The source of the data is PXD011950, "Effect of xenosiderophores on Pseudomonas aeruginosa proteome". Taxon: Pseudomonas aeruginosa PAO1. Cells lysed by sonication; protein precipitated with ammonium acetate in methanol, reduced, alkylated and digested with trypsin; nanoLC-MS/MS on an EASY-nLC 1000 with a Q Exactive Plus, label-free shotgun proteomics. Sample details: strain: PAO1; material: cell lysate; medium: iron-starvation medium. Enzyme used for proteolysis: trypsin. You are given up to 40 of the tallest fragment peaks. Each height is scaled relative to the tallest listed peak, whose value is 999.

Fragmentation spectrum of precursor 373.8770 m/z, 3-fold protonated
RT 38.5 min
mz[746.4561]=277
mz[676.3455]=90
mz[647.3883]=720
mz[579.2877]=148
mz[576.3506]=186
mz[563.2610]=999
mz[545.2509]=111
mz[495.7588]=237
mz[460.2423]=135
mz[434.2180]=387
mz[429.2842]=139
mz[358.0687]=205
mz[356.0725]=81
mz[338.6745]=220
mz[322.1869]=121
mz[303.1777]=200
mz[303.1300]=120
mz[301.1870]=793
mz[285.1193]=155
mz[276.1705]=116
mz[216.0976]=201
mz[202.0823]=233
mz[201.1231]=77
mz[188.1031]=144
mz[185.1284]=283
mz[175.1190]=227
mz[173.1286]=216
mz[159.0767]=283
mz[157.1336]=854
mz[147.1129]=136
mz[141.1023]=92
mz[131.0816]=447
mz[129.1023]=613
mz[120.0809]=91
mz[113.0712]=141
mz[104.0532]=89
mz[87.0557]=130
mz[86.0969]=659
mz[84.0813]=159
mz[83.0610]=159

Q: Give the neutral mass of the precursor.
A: By the relation M = (m/z − 1.00728) × 3, M is 1118.609 Da.

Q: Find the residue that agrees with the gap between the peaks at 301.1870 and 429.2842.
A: A residue mass of 128.0950, that of lysine (K), matches the observed gap of 128.0972.

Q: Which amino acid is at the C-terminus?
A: K (lysine).

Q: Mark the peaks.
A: y3 301.1870; y6 647.3883; y1-H2O 129.1023; a2 131.0816; b2 159.0767; y7 746.4561; y5 576.3506; immonium K-NH3 84.0813; internal SNT-H2O 285.1193; y4 429.2842; y1 147.1129; immonium N 87.0557; internal SNT 303.1300; immonium F 120.0809

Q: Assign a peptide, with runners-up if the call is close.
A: ASNTVAFKPGK
Probability correct: 99%
Could also be: n/a

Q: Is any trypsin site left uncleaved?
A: There are none.

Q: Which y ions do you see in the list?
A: y1, y3, y4, y5, y6 and y7.